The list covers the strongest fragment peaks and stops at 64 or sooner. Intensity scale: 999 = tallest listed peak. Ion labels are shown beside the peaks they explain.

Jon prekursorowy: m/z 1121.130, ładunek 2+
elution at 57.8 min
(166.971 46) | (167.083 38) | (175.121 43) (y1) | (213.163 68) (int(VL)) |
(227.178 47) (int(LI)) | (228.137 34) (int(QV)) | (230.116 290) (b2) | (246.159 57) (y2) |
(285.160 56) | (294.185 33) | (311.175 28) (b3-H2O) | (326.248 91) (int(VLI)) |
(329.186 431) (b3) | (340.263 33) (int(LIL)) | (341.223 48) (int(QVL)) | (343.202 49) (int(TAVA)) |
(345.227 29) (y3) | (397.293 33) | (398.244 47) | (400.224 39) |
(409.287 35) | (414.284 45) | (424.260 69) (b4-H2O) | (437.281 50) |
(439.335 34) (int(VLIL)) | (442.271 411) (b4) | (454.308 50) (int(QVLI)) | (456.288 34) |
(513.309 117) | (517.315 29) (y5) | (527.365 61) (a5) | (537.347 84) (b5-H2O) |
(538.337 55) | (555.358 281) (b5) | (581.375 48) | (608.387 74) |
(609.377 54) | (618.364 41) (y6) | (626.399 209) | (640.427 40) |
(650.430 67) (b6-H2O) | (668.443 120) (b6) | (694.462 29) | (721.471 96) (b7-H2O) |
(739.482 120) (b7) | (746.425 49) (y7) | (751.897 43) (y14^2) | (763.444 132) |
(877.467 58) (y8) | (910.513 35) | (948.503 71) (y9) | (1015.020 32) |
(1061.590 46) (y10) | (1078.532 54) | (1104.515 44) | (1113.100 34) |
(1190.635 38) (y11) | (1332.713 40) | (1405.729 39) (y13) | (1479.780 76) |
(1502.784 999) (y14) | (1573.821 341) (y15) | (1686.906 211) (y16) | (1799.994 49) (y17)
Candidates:
#1 TQVLILAPSQELAMQTTAVAR (confidence 99%)
Elemental formula: C97H169N27O31S
Cleavages seen: 17 of 20
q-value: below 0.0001
Precursor neutral mass: 2240.245 Da
Probable co-eluting peptide: GVQLINHGEEALAFPGTTLFK, 2+, precursor 1121.61. Ions: b3 285.160, y2 294.185, b4 398.244, y7 763.444, y8 910.513, b13 1332.713, b14 1479.780

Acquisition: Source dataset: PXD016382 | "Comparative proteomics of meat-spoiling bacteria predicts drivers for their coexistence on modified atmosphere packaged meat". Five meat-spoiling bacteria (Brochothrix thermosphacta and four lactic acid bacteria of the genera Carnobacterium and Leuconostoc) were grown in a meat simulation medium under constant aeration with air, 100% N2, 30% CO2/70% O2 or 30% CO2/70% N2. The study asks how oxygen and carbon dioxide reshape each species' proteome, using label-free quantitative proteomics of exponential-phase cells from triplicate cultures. Protein digestion was performed with trypsin. Mass spectrometer: Q Exactive HF-X. Fragmentation method: HCD.